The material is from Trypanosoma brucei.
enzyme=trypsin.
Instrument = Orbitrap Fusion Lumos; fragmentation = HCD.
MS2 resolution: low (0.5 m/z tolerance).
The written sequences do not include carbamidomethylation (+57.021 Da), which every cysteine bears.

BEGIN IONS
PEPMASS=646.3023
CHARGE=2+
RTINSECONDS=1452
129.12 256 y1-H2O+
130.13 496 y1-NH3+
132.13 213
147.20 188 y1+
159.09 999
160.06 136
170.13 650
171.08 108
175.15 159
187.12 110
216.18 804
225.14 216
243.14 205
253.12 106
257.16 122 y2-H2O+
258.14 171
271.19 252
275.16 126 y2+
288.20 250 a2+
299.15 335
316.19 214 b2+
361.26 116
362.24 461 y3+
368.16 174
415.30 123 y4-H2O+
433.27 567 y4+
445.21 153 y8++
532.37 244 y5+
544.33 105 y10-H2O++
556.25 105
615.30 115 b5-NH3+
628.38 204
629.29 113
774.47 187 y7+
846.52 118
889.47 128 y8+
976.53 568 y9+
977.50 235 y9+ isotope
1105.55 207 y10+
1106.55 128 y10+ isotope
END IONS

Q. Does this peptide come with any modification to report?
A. Nope.

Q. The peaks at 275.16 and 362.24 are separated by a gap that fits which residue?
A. The separation is 87.08, consistent with serine (S) at residue mass 87.03.

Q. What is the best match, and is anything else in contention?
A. WESDNQVASQK (confident, 99%)

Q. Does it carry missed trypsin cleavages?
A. The peptide contains none.